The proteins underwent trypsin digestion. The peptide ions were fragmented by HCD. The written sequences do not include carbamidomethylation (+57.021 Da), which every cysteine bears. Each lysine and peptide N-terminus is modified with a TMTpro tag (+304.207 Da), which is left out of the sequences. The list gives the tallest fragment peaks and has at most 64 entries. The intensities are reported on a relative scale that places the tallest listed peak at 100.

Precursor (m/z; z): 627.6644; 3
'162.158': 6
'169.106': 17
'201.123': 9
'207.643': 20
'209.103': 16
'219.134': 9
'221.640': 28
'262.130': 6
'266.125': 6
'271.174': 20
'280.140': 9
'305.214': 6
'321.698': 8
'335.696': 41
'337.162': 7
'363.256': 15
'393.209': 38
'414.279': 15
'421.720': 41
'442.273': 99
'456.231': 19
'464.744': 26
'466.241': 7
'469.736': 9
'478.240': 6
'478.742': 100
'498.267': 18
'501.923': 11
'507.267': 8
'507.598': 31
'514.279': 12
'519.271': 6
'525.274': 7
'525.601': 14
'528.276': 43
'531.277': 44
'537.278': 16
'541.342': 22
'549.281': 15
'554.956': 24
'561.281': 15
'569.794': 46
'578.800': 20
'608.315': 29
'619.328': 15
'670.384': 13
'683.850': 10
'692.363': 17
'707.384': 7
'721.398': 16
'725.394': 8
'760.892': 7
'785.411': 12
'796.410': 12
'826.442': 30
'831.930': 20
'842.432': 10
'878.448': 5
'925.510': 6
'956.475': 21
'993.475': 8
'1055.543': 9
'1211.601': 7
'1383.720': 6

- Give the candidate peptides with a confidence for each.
  HVEDGNVTVQHAALS 0.99

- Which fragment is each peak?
  478.742 = b6(2+), 442.273 = b1, 569.794 = b8-18(2+), 528.276 = b7(2+), 421.720 = b5(2+), 335.696 = b3(2+), 393.209 = b4(2+), 826.442 = y8, 608.315 = y6-18, 221.640 = b1(2+), 541.342 = b2, 956.475 = b6, 271.174 = b2(2+), 831.930 = b13(2+), 578.800 = b8(2+), 498.267 = y5, 692.363 = b10(2+), 209.103 = int(HA), 619.328 = b9-18(2+), 414.279 = a1, 670.384 = b3, 785.411 = b4, 796.410 = b12(2+), 842.432 = b5, 683.850 = b10-17(2+), 469.736 = b6-18(2+), 219.134 = y2, 201.123 = y2-18, 280.140 = int(HAA), 1055.543 = b7, 725.394 = y7, 337.162 = int(QHA), 466.241 = int(TVQH), 707.384 = y7-18, 760.892 = b11(2+), 1211.601 = y12, 925.510 = y9, 519.271 = b7-18(2+), 1383.720 = b10, 266.125 = int(QH), 305.214 = cleaved tag

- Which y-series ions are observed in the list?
  y2, y5, y7, y8, y9 and y12.